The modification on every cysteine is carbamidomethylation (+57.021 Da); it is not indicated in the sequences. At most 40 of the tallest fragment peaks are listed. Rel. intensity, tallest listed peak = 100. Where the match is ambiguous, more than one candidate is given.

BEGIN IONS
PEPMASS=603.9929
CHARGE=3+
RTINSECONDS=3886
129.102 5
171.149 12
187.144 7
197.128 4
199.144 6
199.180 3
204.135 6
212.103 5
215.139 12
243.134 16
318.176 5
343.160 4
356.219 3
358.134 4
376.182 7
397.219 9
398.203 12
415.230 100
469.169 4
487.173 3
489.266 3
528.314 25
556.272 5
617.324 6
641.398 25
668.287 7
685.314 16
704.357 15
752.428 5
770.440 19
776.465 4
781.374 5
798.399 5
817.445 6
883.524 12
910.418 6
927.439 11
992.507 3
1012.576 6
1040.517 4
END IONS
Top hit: VVENNELELEIIPNGK
Est. probability: 0.99
Not ruled out: none
Calculated monoisotopic mass: 1808.9520 Da | Error: +2.7 ppm | Explained intensity: 84% | Bonds covered: 11 of 15 | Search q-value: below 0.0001 | Taxon: Sordaria macrospora | Measured neutral mass: 1808.957 Da | Order not fixed by the main ion series: E3-N5, G15-K16
Identified fragments:
204.135: y2
318.176: y3
415.230: y4
528.314: y5
641.398: y6
770.440: y7
883.524: y8
1012.576: y9
199.144: b2
556.272: b5
685.314: b6
798.399: b7
927.439: b8
1040.517: b9
129.102: y1-18
397.219: y4-18
398.203: y4-17
752.428: y7-18
668.287: b6-17
781.374: b7-17
910.418: b8-17
171.149: a2
212.103: int. PN
215.139: int. EL-28
243.134: int. EL
343.160: int. VEN
356.219: int. LEL
358.134: int. ENN

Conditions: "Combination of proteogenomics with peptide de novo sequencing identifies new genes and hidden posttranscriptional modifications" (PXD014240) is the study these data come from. This sample is of Sordaria macrospora origin. Enzymatic digestion was performed using trypsin.